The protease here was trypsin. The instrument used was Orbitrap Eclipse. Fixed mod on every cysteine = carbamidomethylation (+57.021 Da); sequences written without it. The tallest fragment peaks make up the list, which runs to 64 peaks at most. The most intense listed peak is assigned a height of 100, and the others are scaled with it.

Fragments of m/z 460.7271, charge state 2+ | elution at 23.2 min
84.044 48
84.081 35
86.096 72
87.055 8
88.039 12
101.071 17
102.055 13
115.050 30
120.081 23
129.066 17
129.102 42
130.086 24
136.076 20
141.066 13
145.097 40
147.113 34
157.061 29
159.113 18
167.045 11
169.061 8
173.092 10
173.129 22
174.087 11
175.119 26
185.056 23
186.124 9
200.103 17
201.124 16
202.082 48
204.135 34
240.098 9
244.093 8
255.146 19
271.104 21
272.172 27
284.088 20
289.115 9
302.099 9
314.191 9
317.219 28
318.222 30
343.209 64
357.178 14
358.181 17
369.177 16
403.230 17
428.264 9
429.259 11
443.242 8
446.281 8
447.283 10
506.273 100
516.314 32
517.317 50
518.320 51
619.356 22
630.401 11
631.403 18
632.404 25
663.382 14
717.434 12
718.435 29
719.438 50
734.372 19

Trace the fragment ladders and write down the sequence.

Taking the precursor at m/z 460.7271 with its charge of 2+, we get a neutral mass of 919.440 Da.

y ions, from the C-terminus, starting at water plus a proton (19.018):
y1 175.119: +156.101 = R
y2 272.172: +97.053 = P
y3 343.209: +71.037 = A
y4 506.273: +163.064 = Y
y5 619.356: +113.083 = L/I
Between the last y ion and the whole peptide (MH+): 301.09 = a mass that would fit D + W

The steps fix <gap 301.09>LYAPR, where a mass stands for residues that they leave open. Leu and Ile weigh the same, so both are written L.

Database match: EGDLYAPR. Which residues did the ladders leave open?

301.09 Da is EGD, whose residues add up to 301.091.
Peptide mass: 919.440 Da (calculated).

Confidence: high, 99%
Peak labels: 84.04 [imm E-H2O], 86.10 [imm L/I], 88.04 [imm D], 102.06 [a1], 136.08 [imm Y], 169.06 [b2-H2O], 175.12 [y1], 255.15 [y2-NH3], 272.17 [y2], 284.09 [b3-H2O], 302.10 [b3], 343.21 [y3], 506.27 [y4], 619.36 [y5]